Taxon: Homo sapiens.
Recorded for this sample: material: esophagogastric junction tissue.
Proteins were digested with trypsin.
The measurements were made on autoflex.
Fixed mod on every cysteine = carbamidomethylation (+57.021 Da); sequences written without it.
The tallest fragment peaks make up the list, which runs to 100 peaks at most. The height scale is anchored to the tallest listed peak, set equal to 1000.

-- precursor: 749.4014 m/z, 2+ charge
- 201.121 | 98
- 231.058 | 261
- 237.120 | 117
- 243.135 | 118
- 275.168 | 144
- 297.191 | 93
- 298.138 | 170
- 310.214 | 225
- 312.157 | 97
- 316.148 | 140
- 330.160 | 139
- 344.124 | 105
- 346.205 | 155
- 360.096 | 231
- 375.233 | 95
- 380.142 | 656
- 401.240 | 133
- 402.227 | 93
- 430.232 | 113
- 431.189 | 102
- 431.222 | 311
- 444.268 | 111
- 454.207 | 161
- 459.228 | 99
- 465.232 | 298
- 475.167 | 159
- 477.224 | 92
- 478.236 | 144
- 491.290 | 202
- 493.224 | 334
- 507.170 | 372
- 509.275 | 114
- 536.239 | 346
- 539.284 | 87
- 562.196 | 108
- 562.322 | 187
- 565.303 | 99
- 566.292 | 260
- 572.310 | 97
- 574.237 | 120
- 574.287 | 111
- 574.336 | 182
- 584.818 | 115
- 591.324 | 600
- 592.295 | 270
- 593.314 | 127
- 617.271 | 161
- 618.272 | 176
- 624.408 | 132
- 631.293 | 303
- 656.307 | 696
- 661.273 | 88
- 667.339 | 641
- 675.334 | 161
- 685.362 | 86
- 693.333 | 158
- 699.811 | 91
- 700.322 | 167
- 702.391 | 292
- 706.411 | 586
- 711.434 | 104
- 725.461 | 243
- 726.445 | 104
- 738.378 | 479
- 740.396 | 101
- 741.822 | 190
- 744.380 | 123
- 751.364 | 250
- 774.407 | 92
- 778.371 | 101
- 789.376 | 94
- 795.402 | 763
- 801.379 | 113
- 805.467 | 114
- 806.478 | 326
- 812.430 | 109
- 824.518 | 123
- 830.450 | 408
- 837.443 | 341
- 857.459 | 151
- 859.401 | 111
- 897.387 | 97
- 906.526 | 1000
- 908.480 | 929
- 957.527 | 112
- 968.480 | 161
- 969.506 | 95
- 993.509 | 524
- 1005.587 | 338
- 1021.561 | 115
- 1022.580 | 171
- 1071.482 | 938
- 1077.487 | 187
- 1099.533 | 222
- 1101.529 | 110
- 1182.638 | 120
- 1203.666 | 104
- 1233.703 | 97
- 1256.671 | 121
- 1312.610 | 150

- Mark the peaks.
  y3+ +AGK 275.168, y4+ +A 346.205, y5+ +Y 509.275, y6+ +G 566.292, y7+ +T 667.339, y8+ +Q 795.402, y9+ +L 908.480, y10+ +L 1021.561, y11++ +F 584.818, b2+ +LE 243.135, b3+ +S 330.160, y8-NH3+ 778.371, b3-H2O+ 312.157, b4-H2O+ 459.228, b5-H2O+ 572.310, precursor-H2O++ 740.396

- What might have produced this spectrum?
  LESFLLQTGYAAGK
Confidence: 99%
Probable second peptide in the scan: DDEFYQQWQLK (2+, m/z 750.34): b2+ 231.058, b4+ 507.170, y4+ 574.336, y5+ 702.391, y6+ 830.450, y7+ 993.509